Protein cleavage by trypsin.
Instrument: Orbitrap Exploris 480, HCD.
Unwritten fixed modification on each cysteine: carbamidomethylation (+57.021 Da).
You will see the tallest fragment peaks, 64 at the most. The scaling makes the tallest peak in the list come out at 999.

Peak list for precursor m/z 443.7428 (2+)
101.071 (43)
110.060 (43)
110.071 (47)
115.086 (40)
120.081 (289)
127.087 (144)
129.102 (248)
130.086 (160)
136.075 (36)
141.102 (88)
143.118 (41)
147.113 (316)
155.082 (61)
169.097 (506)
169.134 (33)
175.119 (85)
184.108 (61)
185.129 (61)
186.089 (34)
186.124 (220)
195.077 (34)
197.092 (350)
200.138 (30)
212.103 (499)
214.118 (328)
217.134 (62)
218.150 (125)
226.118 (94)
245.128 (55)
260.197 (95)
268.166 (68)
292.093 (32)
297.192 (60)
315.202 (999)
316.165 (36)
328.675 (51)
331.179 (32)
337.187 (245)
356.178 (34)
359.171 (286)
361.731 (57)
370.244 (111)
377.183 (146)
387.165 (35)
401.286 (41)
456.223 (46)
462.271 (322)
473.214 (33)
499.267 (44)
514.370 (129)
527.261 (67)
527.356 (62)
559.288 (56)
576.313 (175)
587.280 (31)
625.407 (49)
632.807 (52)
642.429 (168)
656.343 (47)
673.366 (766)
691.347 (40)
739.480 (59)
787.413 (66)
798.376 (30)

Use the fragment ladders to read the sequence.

The uncharged mass of the precursor at m/z 443.7428 (2+) is 885.471 Da.

y ions: C-terminus first, starting mass water plus a proton (19.018):
y1 147.113: +128.095 = K
y2 218.150: +71.037 = A
y3 315.202: +97.052 = P
y4 462.271: +147.069 = F
y5 576.313: +114.042 = N
y6 673.366: +97.053 = P
y7 787.413: +114.047 = N
The whole peptide (MH+) lies 99.07 above the last y ion, matching V

Result: VNPNFPAK, 885.471 Da (calculated).

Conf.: 0.99
What each peak is:
* 147.113 = y1
* 218.150 = y2
* 315.202 = y3
* 462.271 = y4
* 576.313 = y5
* 673.366 = y6
* 337.187 = y6 2+
* 787.413 = y7
* 214.118 = b2
* 129.102 = y1-H2O
* 130.086 = y1-NH3
* 200.138 = y2-H2O
* 297.192 = y3-H2O
* 559.288 = y5-NH3
* 656.343 = y6-NH3
* 328.675 = y6-NH3 2+
* 197.092 = b2-NH3
* 186.124 = a2
* 141.102 = int PA-CO
* 169.097 = int PA
* 184.108 = int NP-CO
* 212.103 = int NP
* 217.134 = int FP-CO
* 245.128 = int FP
* 316.165 = int FPA
* 359.171 = int PNF
* 456.223 = int PNFP
* 473.214 = int NPNF
* 527.261 = int PNFPA
* 120.081 = imm(F)